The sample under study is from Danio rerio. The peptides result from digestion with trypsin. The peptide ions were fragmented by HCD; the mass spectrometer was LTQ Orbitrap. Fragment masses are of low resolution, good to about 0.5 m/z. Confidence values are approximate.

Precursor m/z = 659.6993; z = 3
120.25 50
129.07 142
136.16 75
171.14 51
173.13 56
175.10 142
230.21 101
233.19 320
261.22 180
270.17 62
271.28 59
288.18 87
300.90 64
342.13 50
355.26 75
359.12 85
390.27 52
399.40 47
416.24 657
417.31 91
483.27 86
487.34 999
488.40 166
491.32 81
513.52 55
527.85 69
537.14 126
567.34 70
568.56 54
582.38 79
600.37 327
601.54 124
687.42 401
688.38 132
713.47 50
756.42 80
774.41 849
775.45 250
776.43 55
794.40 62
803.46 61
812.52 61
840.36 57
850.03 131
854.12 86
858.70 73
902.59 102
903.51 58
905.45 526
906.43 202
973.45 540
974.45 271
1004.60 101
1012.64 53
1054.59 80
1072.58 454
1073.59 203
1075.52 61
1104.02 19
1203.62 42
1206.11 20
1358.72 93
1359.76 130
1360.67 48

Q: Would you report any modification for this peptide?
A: The answer is no.

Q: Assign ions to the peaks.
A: 487.34 is y5 or b9++, 774.41 is y8, 416.24 is y4, 973.45 is b9, 905.45 is y9, 1072.58 is b10, 687.42 is y7, 600.37 is y6, 233.19 is a2, 974.45 is b9 M+1, 1073.59 is b10 M+1, 906.43 is y9 M+1, 261.22 is b2, 175.10 is y1, 688.38 is y7 M+1, 850.03 is y17-H2O++, 1359.76 is b13-H2O, 537.14 is b10++, 601.54 is y6 M+1, 1004.60 is y10, 1358.72 is y14, 417.31 is y4 M+1, 288.18 is y2, 359.12 is y3 or b6++, 491.32 is b4, 756.42 is y8-H2O, 1054.59 is b10-H2O, 582.38 is y6-H2O, 527.85 is b10-H2O++, 300.90 is y6++, 794.40 is y16++, 270.17 is y2-H2O, 803.46 is b7, 1075.52 is y11, 390.27 is b3, 342.13 is y3-NH3, 1203.62 is b11

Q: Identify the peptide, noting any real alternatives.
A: LFETKPSVAVMSSLAGALR
Assignment confidence: 0.99
Competing matches: n/a